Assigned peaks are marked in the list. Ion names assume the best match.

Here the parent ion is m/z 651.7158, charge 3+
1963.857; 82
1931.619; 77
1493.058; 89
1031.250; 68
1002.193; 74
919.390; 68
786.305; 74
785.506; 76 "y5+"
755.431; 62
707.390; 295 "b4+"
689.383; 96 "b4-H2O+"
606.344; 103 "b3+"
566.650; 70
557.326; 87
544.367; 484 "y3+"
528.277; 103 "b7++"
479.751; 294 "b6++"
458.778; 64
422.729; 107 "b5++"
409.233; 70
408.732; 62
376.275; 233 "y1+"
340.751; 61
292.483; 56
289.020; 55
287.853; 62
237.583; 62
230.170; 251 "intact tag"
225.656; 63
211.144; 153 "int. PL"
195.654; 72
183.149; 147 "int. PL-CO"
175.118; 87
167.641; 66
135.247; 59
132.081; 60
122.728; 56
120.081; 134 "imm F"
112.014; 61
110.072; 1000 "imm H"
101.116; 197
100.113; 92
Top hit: (tmt)-QTFTHNPLLQPAK(tmt), probability 0.99
Elemental formula: C84[13C]8H147N21[15N]2O23
Error: +0.3 ppm
Share of listed intensity explained: 63%
Cleavages seen: 8 of 12
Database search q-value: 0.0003
Observed mass: 1952.126 Da

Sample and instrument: The sample was taken from Oryctolagus cuniculus. The sample: strain: New Zealand White; material: left ventricular myocardium; tmt channels: daunorubicin-treated and saline control, 3 animals each. Protease: trypsin. How were the spectra acquired? On Q Exactive, using HCD.